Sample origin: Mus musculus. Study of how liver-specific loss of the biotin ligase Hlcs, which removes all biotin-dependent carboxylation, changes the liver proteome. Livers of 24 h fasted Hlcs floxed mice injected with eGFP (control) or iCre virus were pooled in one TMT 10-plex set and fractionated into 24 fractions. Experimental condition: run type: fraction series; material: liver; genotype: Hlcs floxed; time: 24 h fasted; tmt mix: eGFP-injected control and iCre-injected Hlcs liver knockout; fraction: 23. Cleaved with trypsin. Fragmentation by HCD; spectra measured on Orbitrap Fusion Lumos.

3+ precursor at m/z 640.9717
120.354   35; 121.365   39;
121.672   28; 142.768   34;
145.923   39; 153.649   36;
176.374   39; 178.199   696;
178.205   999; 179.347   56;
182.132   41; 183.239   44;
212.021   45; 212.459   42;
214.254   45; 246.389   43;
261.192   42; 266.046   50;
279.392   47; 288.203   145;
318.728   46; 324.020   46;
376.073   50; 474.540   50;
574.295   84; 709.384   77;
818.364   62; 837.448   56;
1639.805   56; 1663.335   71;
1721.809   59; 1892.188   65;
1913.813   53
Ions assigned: 288.203: y2 +LR, 574.295: y5 +GND, 818.364: y7 +ED, 709.384: b4, 837.448: b5 +Q
Top candidate: [TMT6plex]-HEVNQHEEDGNDLR (confidence 90%)
Mods: a TMT 6/10/11-plex tag on the N-terminus
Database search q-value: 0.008
Residues whose order the peaks leave open: H1-N4, H6-E7, E8-D9, G10-D12, L13-R14